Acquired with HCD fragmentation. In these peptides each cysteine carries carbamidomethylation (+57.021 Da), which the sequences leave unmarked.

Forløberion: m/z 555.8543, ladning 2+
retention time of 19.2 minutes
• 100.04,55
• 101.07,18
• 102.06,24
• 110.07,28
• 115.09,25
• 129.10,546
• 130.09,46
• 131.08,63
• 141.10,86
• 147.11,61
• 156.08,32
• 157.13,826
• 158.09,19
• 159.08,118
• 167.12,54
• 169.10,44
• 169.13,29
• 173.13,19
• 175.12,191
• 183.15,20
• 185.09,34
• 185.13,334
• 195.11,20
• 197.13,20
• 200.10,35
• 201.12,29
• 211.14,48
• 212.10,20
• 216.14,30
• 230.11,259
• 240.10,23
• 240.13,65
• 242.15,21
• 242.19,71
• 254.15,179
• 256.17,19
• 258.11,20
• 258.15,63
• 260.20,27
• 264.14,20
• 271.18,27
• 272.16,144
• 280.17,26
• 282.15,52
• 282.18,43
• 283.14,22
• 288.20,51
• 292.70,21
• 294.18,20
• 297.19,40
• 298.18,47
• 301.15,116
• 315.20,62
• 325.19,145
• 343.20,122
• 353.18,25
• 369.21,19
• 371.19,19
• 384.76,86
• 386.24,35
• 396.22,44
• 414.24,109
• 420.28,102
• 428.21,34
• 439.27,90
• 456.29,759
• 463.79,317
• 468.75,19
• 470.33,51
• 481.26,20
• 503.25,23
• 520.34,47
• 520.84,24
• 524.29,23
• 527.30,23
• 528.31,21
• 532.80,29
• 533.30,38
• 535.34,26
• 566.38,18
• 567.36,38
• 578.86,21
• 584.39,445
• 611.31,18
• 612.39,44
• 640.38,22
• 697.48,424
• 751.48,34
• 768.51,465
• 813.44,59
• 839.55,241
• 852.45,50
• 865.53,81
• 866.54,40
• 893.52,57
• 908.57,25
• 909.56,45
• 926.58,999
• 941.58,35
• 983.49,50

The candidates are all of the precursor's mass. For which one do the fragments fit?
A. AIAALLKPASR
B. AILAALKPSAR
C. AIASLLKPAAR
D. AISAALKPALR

D - AISAALKPALR.

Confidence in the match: near certain
Peak labels:
- int(SA-CO), 131.08
- int(PA-CO), 141.10
- a2, 157.13
- y1-NH3, 158.09
- int(SA), 159.08
- b2-H2O, 167.12
- int(PA), 169.10
- int(IS-CO), 173.13
- y1, 175.12
- b2, 185.13
- int(IS), 201.12
- int(SAA-H2O), 212.10
- int(SAA), 230.11
- int(LK), 242.19
- b3-H2O, 254.15
- int(AAL), 256.17
- y2-NH3, 271.18
- b3, 272.16
- int(PAL), 282.18
- y2, 288.20
- y5++, 292.70
- int(KPA), 297.19
- a4, 315.20
- b4-H2O, 325.19
- b4, 343.20
- y7++, 384.76
- b5-H2O, 396.22
- b5, 414.24
- y8++, 420.28
- y4-NH3, 439.27
- y4, 456.29
- y9++, 463.79
- y10++, 520.34
- y5-NH3, 567.36
- y5, 584.39
- y7-NH3, 751.48
- y7, 768.51
- y8, 839.55
- y9-H2O, 908.57
- y9-NH3, 909.56
- y9, 926.58